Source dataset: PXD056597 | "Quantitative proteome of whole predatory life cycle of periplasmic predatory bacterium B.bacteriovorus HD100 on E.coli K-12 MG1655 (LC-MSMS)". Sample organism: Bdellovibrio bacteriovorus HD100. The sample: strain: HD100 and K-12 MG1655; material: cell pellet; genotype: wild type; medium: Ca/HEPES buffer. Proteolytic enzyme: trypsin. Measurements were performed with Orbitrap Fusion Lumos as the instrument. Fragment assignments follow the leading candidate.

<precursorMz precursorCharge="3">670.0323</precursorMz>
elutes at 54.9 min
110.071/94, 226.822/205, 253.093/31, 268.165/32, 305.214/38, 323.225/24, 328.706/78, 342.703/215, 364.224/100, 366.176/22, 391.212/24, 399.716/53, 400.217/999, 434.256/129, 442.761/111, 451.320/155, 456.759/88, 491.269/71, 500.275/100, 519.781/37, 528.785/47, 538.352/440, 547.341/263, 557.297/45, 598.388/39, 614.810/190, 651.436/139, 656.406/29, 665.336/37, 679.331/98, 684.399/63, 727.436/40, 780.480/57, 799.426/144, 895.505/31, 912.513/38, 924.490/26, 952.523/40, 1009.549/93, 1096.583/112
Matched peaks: 451.320 y1 +K[TMTpro] | 538.352 y2 +S | 651.436 y3 +L | 780.480 y4 +E | 895.505 y5 +D | 952.523 y6 +G | 1009.549 y7 +G | 1096.583 y8 +S | 434.256 b1 +[TMTpro]-E | 547.341 b2 +L | 684.399 b3 +H | 342.703 b3(2+) | 799.426 b4 +D | 400.217 b4(2+) | 912.513 b5 +I | 456.759 b5(2+) | 500.275 b6(2+) +S | 528.785 b7(2+) +G | 557.297 b8(2+) +G | 614.810 b9(2+) +D | 679.331 b10(2+) +E | 391.212 b4-18(2+) | 491.269 b6-18(2+) | 519.781 b7-18(2+) | 656.406 a3 | 253.093 int. HD | 366.176 int. LHD | 110.071 immonium H | 305.214 tag ion
Possible identities:
  [TMTpro]-ELHDISGGDELSK[TMTpro]: 99%
PTMs: a TMTpro tag on the N-terminus and a TMTpro tag on K13
Chemical formula: C74[13C]14H144N18[15N]4O30
Precursor error: -0.9 ppm
Bond coverage: 12 of 12
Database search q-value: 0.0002
Order not fixed by the main ion series: none